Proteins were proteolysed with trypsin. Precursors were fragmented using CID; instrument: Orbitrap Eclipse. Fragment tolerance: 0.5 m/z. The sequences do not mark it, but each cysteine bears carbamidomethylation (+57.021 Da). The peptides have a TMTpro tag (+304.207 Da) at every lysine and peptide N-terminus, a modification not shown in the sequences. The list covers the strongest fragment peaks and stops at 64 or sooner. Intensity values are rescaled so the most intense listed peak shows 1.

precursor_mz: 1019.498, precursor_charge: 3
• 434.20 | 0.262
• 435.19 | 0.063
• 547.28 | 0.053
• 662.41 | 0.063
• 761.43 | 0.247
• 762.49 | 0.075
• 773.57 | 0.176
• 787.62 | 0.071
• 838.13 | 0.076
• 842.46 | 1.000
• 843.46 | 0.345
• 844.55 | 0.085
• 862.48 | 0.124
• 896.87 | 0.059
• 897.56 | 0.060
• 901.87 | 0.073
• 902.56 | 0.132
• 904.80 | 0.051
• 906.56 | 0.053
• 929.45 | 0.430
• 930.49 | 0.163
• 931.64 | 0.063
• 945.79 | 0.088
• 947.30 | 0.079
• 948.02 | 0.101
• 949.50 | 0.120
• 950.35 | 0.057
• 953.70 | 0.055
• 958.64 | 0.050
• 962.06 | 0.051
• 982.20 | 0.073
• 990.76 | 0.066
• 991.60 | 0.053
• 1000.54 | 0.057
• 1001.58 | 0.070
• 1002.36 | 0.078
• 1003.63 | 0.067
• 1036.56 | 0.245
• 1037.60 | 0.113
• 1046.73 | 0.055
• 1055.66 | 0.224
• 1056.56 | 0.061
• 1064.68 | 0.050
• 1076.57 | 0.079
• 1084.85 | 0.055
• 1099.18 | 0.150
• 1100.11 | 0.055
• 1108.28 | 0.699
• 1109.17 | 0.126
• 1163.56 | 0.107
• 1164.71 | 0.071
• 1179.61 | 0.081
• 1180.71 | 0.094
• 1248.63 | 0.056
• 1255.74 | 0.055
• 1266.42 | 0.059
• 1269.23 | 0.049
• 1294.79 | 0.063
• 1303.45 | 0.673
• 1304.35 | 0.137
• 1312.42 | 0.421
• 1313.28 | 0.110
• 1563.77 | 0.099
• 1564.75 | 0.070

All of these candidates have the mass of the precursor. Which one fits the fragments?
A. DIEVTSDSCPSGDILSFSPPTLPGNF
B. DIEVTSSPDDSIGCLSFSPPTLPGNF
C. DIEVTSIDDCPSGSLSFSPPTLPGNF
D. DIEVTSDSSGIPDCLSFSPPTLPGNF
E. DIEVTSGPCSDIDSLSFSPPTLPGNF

(B)
Compare the matched b and y ions: 11 for A, 13 for B, 10 for C, 11 for D and 10 for E.

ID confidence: secure, 99%
Peak labels:
434.20,y4
547.28,y5
842.46,y8
929.45,y9
1076.57,y10
1163.56,y11
662.41,b3
761.43,b4
862.48,b5
949.50,b6
1036.56,b7
1248.63,b9
1563.77,b12
1064.68,b17(2+)
1108.28,b18(2+)
1255.74,b21(2+)
1312.42,b22(2+)
1055.66,b17-H2O(2+)
1099.18,b18-H2O(2+)
1303.45,b22-H2O(2+)
435.19,y4+i
762.49,b4+i
843.46,y8+i
930.49,y9+i
950.35,b6+i
1037.60,b7+i
1164.71,y11+i
1564.75,b12+i